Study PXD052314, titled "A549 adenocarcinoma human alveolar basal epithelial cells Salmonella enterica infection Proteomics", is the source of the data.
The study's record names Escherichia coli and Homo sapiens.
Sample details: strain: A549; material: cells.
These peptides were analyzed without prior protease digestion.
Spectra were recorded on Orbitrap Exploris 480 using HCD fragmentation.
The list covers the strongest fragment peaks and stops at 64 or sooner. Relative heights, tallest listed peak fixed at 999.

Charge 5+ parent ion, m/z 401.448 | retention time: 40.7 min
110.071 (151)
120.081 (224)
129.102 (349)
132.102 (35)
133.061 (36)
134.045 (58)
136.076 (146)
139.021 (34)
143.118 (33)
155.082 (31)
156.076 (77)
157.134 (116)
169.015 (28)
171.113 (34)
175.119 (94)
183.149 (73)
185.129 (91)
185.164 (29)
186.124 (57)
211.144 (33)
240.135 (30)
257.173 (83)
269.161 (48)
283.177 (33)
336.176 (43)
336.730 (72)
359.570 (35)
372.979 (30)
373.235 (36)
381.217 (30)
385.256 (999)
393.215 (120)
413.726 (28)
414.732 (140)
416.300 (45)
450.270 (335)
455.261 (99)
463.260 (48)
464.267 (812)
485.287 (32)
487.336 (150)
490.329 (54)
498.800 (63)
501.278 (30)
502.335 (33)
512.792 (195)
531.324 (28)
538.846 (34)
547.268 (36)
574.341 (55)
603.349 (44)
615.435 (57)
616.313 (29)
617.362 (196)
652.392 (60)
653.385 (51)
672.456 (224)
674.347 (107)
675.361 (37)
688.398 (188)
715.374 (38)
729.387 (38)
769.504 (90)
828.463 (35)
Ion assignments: 155.082 = internal-PG | 157.134 = internal-AL-CO | 175.119 = y1 | 183.149 = internal-PL-CO | 185.129 = internal-AL | 186.124 = internal-GK | 211.144 = internal-PL | 257.173 = y7+++ | 283.177 = internal-PGK | 336.730 = y6++ | 359.570 = y10+++ | 385.256 = y7++ | 414.732 = b7++ | 416.300 = y3 | 455.261 = b8-H2O++ | 464.267 = b8++ | 487.336 = y4 | 490.329 = y9++ | 512.792 = b9++ | 538.846 = y10++ | 615.435 = y5 | 616.313 = b5 | 672.456 = y6 | 729.387 = b6 | 769.504 = y7 | 828.463 = b7
ID: ERDSKIVVPPLPGKALKR - 99%
Chemical formula: C90H159N27O24; Monoisotopic mass: 2002.2051 Da; Matched intensity: 55%; Backbone bonds with an ion: 11 of 17; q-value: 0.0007; From protein: Sorting nexin-12 (SNX12, Q9UMY4); Neutral mass: 2002.204 Da